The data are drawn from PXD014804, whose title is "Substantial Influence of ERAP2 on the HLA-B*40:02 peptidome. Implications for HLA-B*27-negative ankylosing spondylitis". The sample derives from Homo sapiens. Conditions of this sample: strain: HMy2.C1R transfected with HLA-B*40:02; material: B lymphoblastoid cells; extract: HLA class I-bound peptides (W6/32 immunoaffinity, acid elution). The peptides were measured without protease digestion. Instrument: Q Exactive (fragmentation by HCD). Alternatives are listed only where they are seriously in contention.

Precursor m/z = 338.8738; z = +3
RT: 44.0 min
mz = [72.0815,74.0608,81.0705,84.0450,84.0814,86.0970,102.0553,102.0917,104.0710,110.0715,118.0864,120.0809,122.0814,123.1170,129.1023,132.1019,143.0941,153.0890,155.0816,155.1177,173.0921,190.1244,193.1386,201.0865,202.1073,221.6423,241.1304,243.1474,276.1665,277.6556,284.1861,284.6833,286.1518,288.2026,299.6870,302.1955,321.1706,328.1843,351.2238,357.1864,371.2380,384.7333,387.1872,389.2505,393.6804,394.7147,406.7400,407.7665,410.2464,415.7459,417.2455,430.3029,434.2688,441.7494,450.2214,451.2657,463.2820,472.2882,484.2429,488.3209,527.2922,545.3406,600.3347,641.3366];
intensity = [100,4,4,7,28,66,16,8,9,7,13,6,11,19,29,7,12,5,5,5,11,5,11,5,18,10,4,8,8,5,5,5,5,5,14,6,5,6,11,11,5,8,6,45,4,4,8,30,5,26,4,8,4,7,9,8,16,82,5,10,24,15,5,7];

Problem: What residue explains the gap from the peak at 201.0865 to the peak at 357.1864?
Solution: Peak-to-peak difference 156.0999; matches arginine (R), residue mass 156.1011.

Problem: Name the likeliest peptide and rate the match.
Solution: AERLGVTRL
How sure: 99%

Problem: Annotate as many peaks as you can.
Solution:
132.1019,y1+
288.2026,y2+
389.2505,y3+
488.3209,y4+
545.3406,y5+
407.7665,y7++
472.2882,y8++
201.0865,b2+
357.1864,b3+
527.2922,b5+
371.2380,y3-H2O+
463.2820,y8-H2O++
173.0921,a2+
286.1518,internal ER
72.0815,Imm-V
74.0608,Imm-T
84.0450,Imm-E-H2O
86.0970,Imm-L/I
102.0553,Imm-E

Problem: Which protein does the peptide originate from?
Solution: Microtubule-actin cross-linking factor 1, isoforms 1/2/3/4/5 (MACF1, Q9UPN3), residues 262 to 270.

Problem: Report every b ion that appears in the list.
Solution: b2, b3 and b5.